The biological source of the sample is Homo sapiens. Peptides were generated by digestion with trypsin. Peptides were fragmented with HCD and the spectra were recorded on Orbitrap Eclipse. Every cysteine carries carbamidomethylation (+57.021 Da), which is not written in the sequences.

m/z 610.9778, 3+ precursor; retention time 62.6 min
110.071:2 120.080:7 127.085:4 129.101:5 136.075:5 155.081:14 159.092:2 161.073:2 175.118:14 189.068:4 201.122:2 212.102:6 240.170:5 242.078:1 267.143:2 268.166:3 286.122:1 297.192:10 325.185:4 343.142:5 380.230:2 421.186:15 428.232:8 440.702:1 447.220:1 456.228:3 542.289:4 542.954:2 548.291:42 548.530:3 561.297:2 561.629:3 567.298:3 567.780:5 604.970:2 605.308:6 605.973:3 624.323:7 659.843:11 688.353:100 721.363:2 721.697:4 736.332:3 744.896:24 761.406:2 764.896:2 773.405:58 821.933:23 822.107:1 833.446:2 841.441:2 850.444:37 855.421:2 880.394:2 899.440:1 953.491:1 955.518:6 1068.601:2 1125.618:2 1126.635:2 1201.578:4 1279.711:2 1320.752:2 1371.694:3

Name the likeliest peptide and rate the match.
MGPGIGAILERSIDMDR
Probability: 99%
Lower-ranked matches: none found

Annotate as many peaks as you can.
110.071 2 unassigned
120.080 7 unassigned
127.085 4 internal-GP-CO
129.101 5 unassigned
136.075 5 unassigned
155.081 14 internal-GP
159.092 2 unassigned
161.073 2 a2
175.118 14 y1
189.068 4 b2
201.122 2 internal-SI
212.102 6 internal-GPG
240.170 5 unassigned
242.078 1 unassigned
267.143 2 unassigned
268.166 3 internal-PGI
286.122 1 b3
297.192 10 unassigned
325.185 4 internal-GPGI
343.142 5 b4
380.230 2 unassigned
421.186 15 y3
428.232 8 a5
440.702 1 unassigned
447.220 1 unassigned
456.228 3 b5
542.289 4 unassigned
542.954 2 unassigned
548.291 42 y15 3+
548.530 3 unassigned
561.297 2 unassigned
561.629 3 unassigned
567.298 3 y16 3+
567.780 5 y9 2+
604.970 2 prec-H2O 3+
605.308 6 prec-NH3 3+
605.973 3 unassigned
624.323 7 y10 2+
659.843 11 y11 2+
688.353 100 y12 2+
721.363 2 unassigned
721.697 4 unassigned
736.332 3 y6
744.896 24 y13 2+
761.406 2 unassigned
764.896 2 y14-NH3 2+
773.405 58 y14 2+
821.933 23 y15 2+
822.107 1 unassigned
833.446 2 unassigned
841.441 2 y16-H2O 2+
850.444 37 y16 2+
855.421 2 unassigned
880.394 2 unassigned
899.440 1 unassigned
953.491 1 unassigned
955.518 6 unassigned
1068.601 2 unassigned
1125.618 2 unassigned
1126.635 2 unassigned
1201.578 4 unassigned
1279.711 2 unassigned
1320.752 2 unassigned
1371.694 3 unassigned